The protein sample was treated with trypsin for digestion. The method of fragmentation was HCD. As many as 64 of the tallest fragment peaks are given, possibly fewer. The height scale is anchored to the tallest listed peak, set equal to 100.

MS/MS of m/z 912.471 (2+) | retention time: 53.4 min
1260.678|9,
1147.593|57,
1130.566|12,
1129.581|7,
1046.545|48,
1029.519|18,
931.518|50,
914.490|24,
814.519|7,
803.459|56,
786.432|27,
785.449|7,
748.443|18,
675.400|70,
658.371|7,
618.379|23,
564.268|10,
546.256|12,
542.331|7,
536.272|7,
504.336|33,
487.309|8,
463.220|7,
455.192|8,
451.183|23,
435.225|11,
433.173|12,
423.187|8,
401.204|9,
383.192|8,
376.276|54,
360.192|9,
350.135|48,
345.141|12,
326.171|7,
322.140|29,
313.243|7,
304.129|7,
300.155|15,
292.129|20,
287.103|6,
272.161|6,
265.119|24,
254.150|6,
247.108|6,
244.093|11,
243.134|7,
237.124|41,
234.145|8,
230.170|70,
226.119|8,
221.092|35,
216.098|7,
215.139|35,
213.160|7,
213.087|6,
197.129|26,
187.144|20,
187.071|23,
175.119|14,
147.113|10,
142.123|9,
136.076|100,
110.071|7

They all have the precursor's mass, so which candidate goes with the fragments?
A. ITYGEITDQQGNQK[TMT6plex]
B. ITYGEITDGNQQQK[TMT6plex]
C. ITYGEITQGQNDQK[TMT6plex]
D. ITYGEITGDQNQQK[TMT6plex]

ITYGEITDQQGNQK[TMT6plex], labeled A.

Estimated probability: 99%
Ion assignments:
136.076 → imm. Y
675.400 → y4
230.170 → intact tag
1147.593 → y8
803.459 → y5
376.276 → y1
931.518 → y6
1046.545 → y7
350.135 → internal YGE
237.124 → internal TY-CO
221.092 → internal YG
215.139 → b2
504.336 → y2
322.140 → internal TYG
786.432 → y5-NH3
197.129 → b2-H2O
914.490 → y6-NH3
265.119 → internal TY
451.183 → internal TYGE
618.379 → y3
187.071 → internal GE
187.144 → a2
1029.519 → y7-NH3
300.155 → internal GEI
345.141 → internal TDQ
546.256 → b5-H2O
1130.566 → y8-NH3
435.225 → b4
244.093 → internal DQ
564.268 → b5
401.204 → internal GEIT
1260.678 → y9
360.192 → b3-H2O
487.309 → y2-NH3
536.272 → a5
463.220 → internal YGEI
1129.581 → y8-H2O
243.134 → internal EI
658.371 → y4-NH3
216.098 → internal DQ-CO
304.129 → internal TYG-H2O
247.108 → internal TY-H2O